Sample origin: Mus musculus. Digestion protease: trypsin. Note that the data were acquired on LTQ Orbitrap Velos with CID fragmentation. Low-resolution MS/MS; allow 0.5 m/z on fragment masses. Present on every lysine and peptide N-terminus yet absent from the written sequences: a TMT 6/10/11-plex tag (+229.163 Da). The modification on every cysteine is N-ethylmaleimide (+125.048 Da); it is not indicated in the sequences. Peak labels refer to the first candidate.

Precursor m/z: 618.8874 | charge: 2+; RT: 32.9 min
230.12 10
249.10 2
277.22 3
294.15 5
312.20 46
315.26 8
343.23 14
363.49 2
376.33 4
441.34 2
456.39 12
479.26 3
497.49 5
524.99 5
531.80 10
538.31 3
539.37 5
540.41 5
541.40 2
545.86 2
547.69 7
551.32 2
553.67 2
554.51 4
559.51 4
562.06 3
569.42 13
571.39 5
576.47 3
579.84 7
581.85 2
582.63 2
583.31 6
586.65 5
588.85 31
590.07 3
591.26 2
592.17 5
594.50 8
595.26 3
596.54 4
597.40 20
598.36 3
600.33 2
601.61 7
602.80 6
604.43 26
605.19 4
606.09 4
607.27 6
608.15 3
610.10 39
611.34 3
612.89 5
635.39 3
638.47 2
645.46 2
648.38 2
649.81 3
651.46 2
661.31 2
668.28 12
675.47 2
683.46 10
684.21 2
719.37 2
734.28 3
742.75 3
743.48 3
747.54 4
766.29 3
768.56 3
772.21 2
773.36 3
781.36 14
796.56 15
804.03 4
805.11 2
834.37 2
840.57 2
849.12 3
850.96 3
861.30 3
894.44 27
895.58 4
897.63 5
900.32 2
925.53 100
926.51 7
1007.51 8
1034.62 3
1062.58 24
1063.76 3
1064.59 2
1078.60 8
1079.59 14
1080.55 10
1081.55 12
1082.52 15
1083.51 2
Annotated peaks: 294.15: y2-H2O | 312.20: y2 | 315.26: a1 | 343.23: b1 | 441.34: y3 | 456.39: b2 | 531.80: b7²⁺ | 551.32: b3-H2O | 569.42: b3 | 610.10: precursor-H2O²⁺ | 668.28: y5 | 683.46: b4 | 781.36: y6 | 796.56: b5 | 894.44: y7 | 895.58: y7 M+1 | 925.53: b6 | 926.51: b6 M+1 | 1062.58: b7 | 1063.76: b7 M+1
Peptide candidates:
- ILLNIEHR | near certain
Precursor mass error: +4.0 ppm
Explained intensity: 48%
Protein match: Serine/threonine-protein kinase mTOR (Mtor, Q9JLN9)
Protein positions: 2259-2266
Organism: Mus musculus
Residues the ladder does not order: none